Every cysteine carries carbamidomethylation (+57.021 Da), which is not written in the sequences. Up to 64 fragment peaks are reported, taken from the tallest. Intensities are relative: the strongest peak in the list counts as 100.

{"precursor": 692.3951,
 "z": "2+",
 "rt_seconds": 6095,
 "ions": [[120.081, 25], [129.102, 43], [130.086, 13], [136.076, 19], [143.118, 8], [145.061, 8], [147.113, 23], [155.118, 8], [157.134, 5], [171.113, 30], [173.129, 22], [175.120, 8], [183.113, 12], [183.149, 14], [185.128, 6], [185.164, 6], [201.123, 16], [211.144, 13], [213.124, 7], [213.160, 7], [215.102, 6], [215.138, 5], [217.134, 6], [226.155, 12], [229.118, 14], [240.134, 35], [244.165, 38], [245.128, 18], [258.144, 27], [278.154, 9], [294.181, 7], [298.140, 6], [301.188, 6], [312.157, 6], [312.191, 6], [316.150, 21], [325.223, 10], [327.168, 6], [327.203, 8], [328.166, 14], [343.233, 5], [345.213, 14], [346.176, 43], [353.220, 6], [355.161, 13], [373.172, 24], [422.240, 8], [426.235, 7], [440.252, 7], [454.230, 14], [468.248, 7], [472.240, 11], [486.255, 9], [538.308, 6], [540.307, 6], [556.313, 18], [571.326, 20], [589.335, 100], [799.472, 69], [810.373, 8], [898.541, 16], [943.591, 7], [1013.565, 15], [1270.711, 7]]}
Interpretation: IGSLDVPIPFTPK - high
Modifications: none
Error: -3.8 ppm
Share of listed intensity explained: 79%
Backbone bonds with an ion: 10 of 12
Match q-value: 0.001
Measured neutral mass: 1382.776 Da
Ions assigned:
mz,ion
147.113,y1
244.165,y2
345.213,y3
589.335,y5
799.472,y7
898.541,y8
1013.565,y9
1270.711,y12
171.113,b2
258.144,b3
486.255,b5
129.102,y1-18
130.086,y1-17
226.155,y2-18
327.203,y3-18
571.326,y5-18
240.134,b3-18
353.220,b4-18
468.248,b5-18
143.118,a2
145.061,internal-GS
173.129,internal-SL-28
183.113,internal-SL-18
183.149,internal-PI-28
201.123,internal-SL
211.144,internal-PI
215.102,internal-DV
217.134,internal-PF-28
229.118,internal-LD
245.128,internal-PF
298.140,internal-SLD-18
312.157,internal-DVP
316.150,internal-SLD
328.166,internal-PFT-18
346.176,internal-PFT
373.172,internal-GSLD
556.313,internal-PIPFT
120.081,F immonium

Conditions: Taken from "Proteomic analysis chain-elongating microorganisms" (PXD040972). A chain-elongating enrichment culture dominated by Clostridium kluyveri was grown in batch bioreactors with ethanol as the only substrate (or with added acetate or butyrate) to test whether the catabolic stoichiometry shifts, for example to direct ethanol-to-hexanoate conversion. Whole-cell shotgun proteomics compared biomass from the inoculum with samples taken at the start of later metabolic phases of the ethanol-only batch, each injected in technical replicate. Enzymatic digestion was performed using trypsin. Instrument: Q Exactive, HCD.